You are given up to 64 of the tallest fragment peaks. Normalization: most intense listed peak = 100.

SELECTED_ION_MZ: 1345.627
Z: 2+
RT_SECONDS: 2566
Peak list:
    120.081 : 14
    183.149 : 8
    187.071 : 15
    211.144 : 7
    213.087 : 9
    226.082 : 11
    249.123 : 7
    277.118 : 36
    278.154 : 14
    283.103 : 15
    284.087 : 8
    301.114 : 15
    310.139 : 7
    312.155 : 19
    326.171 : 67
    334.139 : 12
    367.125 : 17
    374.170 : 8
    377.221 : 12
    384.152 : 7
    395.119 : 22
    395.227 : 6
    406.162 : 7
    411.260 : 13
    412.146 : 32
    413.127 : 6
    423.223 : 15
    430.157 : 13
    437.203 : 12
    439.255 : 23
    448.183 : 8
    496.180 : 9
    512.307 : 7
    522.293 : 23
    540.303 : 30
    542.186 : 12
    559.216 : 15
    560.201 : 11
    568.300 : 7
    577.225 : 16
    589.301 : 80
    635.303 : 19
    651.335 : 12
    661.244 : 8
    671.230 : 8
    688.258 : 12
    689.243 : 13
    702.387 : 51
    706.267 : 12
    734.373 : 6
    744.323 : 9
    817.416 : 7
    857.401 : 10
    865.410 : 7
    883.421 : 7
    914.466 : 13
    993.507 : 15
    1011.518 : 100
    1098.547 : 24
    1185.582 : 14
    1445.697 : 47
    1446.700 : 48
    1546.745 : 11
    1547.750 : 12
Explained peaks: y2 +MK = 278.15, y3 +V = 377.22, y5 +PD = 589.30, y6 +L = 702.39, y7 +D = 817.42, y8 +P = 914.47, y9 +P = 1011.52, y10 +S = 1098.55, y11 +S = 1185.58, y13 +PY = 1445.70, y14 +T = 1546.75, b3 +ENG = 301.11, b4 +E = 430.16, b5 +F = 577.23, b6 +E = 706.27, y9-H2O = 993.51, b2-H2O = 226.08, b3-H2O = 283.10, b3-NH3 = 284.09, b4-H2O = 412.15, b4-NH3 = 413.13, b5-H2O = 559.22, b5-NH3 = 560.20, b6-H2O = 688.26, b6-NH3 = 689.24, int(PL-CO) = 183.15, int(GE) = 187.07, int(PL) = 211.14, int(PD) = 213.09, int(EF-CO) = 249.12, int(EF) = 277.12, int(PPD) = 310.14, int(PDV) = 312.16, int(PLD) = 326.17, int(GEF) = 334.14, int(FEP) = 374.17, int(EFE) = 406.16, int(PPDL) = 423.22, int(PLDL) = 439.26, int(NGEF) = 448.18, int(PLDLT) = 540.30, int(PPDLPD) = 635.30, imm(F) = 120.08, y13 13C = 1446.70, y14 13C = 1547.75
Suggested sequence: ENGEFEPLDLTPYSSPPDLPDVMK
Est. probability: 99%
PTMs: none; Formula: C120H180N26O42S; Calculated monoisotopic mass: 2689.2469 Da; Explained intensity: 82%; Backbone bonds with an ion: 15 of 23

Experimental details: Proteins were cut into peptides with trypsin. Acquisition was done on Orbitrap Fusion.